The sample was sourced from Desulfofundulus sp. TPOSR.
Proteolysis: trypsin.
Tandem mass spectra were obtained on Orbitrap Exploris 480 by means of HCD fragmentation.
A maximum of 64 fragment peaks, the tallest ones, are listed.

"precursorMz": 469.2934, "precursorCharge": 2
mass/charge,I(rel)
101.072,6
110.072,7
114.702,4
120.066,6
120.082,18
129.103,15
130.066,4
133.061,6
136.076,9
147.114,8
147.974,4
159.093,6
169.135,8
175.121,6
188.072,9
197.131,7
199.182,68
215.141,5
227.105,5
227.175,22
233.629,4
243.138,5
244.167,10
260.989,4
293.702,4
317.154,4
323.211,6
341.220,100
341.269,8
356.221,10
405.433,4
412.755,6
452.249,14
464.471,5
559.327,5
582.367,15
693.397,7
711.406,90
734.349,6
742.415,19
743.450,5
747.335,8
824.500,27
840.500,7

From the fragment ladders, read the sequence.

Precursor neutral mass is 936.572 Da (m/z 469.2934, charge state 2+).

y ions: C-terminus first, starting mass water plus a proton (19.018):
y1 147.114: +128.096 = K
y2 244.167: +97.053 = P
y3 341.220: +97.053 = P
y5 582.367: +241.147 = a gap that may be L/I + Q (this step gives no order)
y6 711.406: +129.039 = E
y7 824.500: +113.094 = L/I
MH+ minus the last y ion: 113.08 = L/I

The b series goes from the N-terminus, and its starting value is a proton (1.007):
b2 227.175: +226.168 = tentatively L/I + L/I
b3 356.221: +129.046 = E

So far the sequence reads LLE<gap 241.147>PPK, with masses in place of the unread parts. Any L could be I.

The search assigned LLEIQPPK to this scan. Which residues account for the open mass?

IQ weighs 241.143, for the gap of 241.147.
Total: 936.564 Da calculated, 936.572 Da from the precursor.

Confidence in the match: firm
Assigned peaks:
ion	m/z
y1	147.11
y2	244.17
y3	341.22
y5	582.37
y6	711.41
y7	824.50
y7(2+)	412.76
b2	227.18
b3	356.22
y1-H2O	129.10
y3-H2O	323.21
y4-NH3	452.25
y6-H2O	693.40
a2	199.18
int. LE-CO	215.14
int. LE	243.14
imm. Q	101.07